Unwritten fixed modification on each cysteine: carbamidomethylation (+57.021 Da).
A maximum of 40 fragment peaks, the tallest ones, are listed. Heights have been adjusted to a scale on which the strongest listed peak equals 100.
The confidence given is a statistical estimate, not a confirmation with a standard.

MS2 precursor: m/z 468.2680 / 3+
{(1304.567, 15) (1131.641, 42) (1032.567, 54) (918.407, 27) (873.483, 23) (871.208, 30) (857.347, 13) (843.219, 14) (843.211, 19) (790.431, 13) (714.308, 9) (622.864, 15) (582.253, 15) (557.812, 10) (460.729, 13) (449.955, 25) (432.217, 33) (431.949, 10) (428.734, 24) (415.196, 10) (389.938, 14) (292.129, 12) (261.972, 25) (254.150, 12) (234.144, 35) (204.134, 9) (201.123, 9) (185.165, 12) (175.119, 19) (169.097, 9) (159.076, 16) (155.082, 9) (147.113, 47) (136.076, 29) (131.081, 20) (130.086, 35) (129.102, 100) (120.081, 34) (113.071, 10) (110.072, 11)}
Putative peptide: GTIVNKENTLVSK
Probability: 99%
Mods: none
Calculated monoisotopic mass: 1401.7827 Da
Share of listed intensity explained: 48%
Protein match: OstA-like protein (SAMN05444388_105340, A0A1M7BB71)
Protein's organism: Flavobacterium johnsoniae
Precursor neutral mass: 1401.782 Da
Residues whose order the peaks leave open: G1-T2, N5-K6, E7-N8, T9-V11
Marked peaks:
* 129.10 = y1-H2O
* 130.09 = y1-NH3
* 131.08 = a2
* 147.11 = y1
* 159.08 = b2
* 234.14 = y2
* 254.15 = b3-H2O
* 428.73 = b8++
* 557.81 = y10-NH3++
* 622.86 = y11++
* 790.43 = y7
* 1032.57 = y9
* 1131.64 = y10

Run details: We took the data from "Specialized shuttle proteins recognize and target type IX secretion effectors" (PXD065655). Species: Flavobacterium johnsoniae. Recorded for this sample: strain: CJ1827 (streptomycin-resistant derivative of ATCC 17061); material: cell lysate; medium: Casitone Yeast Extract (CYE); extract: anti-GFP co-immunoprecipitation after DSSO cross-linking. The protease here was trypsin. Acquisition was done on Q Exactive Plus. Fragment peaks have been charge-reduced to 1+ wherever their charge could be determined.